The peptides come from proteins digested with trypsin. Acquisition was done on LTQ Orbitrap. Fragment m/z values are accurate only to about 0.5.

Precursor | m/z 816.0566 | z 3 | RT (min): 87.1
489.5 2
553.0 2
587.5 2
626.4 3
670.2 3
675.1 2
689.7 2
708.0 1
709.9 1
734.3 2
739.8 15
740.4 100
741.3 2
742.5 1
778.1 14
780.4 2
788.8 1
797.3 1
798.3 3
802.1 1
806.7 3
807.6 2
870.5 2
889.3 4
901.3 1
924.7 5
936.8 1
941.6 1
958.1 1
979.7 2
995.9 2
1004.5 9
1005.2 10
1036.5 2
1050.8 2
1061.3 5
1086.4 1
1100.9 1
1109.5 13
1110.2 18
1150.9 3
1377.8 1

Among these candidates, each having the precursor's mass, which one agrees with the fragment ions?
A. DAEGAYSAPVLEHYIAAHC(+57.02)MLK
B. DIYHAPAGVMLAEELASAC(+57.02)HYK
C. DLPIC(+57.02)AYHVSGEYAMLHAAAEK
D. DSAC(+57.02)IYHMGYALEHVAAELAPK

DLPIC(+57.02)AYHVSGEYAMLHAAAEK, labeled C. Count of matched b and y ions: 1 for A, 3 for B, 20 for C and 4 for D.

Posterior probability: 0.99
Marked peaks: y6 = 626.4 | y13++ = 689.7 | y20+++ = 740.4 | y21+++ = 778.1 | y16++ = 889.3 | y17++ = 924.7 | y18++ = 1004.5 | y19++ = 1061.3 | y20++ = 1109.5 | b21++ = 1150.9